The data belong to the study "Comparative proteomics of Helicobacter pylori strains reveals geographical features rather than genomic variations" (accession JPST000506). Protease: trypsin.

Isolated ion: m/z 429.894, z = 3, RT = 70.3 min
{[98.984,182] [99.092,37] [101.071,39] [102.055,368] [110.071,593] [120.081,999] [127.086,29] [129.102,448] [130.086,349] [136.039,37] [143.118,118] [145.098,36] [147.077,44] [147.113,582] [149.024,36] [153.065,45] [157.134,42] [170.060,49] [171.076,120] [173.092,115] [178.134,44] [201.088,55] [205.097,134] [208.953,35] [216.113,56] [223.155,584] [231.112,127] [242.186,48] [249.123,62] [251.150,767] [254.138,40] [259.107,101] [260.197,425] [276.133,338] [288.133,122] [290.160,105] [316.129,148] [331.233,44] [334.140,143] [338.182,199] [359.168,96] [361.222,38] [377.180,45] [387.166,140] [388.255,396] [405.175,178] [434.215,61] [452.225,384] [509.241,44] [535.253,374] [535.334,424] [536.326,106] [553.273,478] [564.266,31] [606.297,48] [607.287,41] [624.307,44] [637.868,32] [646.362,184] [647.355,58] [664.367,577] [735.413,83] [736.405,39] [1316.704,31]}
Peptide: HISNTAEFGAIK - very strong, 99%
PTMs: none | Monoisotopic mass: 1286.6619 Da | Intensity explained: 73% | From protein: Ketol-acid reductoisomerase (NADP(+)) (ilvC, O25097) | Protein positions: 252-263 | Taxon: Helicobacter pylori
Annotated peaks:
Imm-E 102.055
Imm-H 110.071
Imm-F 120.081
y1-H2O 129.102
y1-NH3 130.086
int. TA-CO 145.098
y1 147.113
int. TA 173.092
int. AE 201.088
int. FG 205.097
a2 223.155
y2-H2O 242.186
b2 251.150
y2 260.197
int. FGA 276.133
int. EFG-H2O 316.129
y3 331.233
int. EFG 334.140
b3 338.182
b7²⁺ 377.180
y4 388.255
int. AEFG 405.175
b4-H2O 434.215
b4 452.225
b5 553.273
b6-H2O 606.297
b6-NH3 607.287
b6 624.307
y6 664.367